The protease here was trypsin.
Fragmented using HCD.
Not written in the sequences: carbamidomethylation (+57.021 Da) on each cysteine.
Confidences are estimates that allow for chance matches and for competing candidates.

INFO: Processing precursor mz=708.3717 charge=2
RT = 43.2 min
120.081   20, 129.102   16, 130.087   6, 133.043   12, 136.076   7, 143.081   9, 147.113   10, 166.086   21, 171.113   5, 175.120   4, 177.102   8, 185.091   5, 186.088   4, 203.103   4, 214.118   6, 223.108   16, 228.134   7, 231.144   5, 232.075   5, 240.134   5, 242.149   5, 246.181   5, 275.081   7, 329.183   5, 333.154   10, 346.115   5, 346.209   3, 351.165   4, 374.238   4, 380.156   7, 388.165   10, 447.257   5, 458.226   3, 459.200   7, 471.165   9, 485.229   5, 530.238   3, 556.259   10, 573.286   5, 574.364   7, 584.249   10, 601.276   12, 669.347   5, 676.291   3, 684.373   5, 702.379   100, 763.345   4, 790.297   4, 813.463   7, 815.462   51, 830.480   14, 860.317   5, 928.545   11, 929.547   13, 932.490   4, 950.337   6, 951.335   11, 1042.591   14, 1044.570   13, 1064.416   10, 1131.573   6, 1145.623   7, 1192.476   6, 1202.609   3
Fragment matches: y1 +K (147.113) | y4 +GAA (346.209) | y5 +T (447.257) | y8 +PSA (702.379) | y9 +I (815.462) | y10 +I (928.545) | y11 +N (1042.591) | y12 +C (1202.609) | b2 +AA (143.081) | b3 +A (214.118) | b6 +CNI (601.276) | y1-H2O (129.102) | y1-NH3 (130.087) | y4-NH3 (329.183) | y8-H2O (684.373) | b5-NH3 (471.165) | b6-NH3 (584.249) | internal PS (185.091) | internal NI (228.134) | internal AC (232.075) | internal CN (275.081) | internal CNI (388.165) | internal ACNI (459.200) | imm(C(cam)) (133.043)
Peptide: AAACNIIPSATGAAK
Chance of being right: 99%
Calculated monoisotopic mass: 1414.7238 Da | Intensity explained: 53% | Bond coverage: 9 of 14 | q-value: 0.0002 | Measured neutral mass: 1414.729 Da
Probably mixed in: LGTTDVQQSIQVK, 2+, precursor 708.89. Ions: b2 (171.113) | y2 (246.181) | y3 (374.238) | y8 (929.547) | y9 (1044.570) | y10 (1145.623)